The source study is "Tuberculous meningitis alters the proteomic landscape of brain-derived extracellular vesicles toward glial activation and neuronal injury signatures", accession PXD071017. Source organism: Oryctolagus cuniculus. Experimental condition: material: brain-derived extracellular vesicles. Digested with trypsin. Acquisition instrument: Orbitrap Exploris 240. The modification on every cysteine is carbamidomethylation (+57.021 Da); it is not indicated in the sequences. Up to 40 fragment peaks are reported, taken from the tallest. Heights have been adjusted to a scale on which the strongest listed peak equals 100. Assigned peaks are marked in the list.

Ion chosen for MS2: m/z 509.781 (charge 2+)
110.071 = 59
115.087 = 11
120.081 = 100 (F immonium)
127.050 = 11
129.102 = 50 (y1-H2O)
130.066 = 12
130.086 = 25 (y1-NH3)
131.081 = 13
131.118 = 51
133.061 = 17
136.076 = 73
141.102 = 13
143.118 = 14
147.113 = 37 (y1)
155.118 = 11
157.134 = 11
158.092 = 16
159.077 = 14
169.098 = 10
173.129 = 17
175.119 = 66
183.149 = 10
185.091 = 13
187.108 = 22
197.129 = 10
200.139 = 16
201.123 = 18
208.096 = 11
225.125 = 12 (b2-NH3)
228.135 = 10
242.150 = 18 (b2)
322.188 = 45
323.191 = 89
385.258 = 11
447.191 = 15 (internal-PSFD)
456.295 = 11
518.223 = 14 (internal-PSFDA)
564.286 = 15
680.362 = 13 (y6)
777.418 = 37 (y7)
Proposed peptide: LQPSFDALK
Assignment confidence: high, 90%
Close rivals: none close
Elemental formula: C47H75N11O14 | Calculated monoisotopic mass: 1017.5495 Da | Source protein: Actin cross-linking family 7 (MACF1, A0A5F9DUI0) | Position in protein: 6072-6080 | Species: Oryctolagus cuniculus